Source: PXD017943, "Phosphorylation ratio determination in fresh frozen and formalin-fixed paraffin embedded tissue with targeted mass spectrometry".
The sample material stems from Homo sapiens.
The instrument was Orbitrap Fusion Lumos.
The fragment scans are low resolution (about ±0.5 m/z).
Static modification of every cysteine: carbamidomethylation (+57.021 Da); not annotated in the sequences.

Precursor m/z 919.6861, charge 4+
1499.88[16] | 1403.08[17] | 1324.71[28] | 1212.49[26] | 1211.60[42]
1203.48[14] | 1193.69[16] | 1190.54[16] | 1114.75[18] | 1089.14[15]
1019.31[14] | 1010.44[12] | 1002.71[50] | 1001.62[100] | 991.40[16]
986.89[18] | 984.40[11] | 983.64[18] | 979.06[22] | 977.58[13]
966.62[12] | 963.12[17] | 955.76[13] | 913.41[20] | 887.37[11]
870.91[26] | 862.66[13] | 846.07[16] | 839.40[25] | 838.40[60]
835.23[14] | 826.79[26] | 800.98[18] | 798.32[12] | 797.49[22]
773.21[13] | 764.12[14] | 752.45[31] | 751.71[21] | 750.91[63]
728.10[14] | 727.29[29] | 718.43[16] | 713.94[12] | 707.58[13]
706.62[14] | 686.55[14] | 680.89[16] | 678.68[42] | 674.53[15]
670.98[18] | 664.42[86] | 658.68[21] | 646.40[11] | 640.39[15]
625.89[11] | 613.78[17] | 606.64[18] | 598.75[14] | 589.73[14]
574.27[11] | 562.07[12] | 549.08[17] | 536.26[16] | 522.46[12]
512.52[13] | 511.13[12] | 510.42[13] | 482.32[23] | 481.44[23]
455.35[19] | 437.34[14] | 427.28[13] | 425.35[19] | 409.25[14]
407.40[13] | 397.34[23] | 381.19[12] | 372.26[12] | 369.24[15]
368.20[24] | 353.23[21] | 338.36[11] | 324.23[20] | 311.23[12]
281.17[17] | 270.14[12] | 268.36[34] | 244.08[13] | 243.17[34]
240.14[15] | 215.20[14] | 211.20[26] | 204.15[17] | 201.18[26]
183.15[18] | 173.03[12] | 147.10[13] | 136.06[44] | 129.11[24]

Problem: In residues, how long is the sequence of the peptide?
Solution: Residues: 34.

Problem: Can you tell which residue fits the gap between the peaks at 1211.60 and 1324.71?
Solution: Measured gap 113.11 versus residue mass 113.08: a match to leucine or isoleucine (L/I).

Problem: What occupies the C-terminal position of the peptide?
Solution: K = lysine.

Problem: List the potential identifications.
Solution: KLDDQS[+79.9663]EDEALELEGPLITPGSGSIYSSPGLYSK, probability 0.98

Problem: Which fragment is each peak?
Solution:
136.06  immonium Y
147.10  y1
397.34  y3
455.35  b4-NH3
510.42  y4
606.64  b10++
664.42  y6
678.68  b12-H3PO4++
838.40  y8
839.40  y8 M+1
913.41  b8-H3PO4
991.40  y20++
1001.62  y9
1002.71  y9 M+1
1114.75  y10
1211.60  b10
1212.49  b10 M+1
1324.71  b11
1499.88  y15

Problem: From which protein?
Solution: Fermitin family homolog 2 (FERMT2, Q96AC1), residues 154 to 187.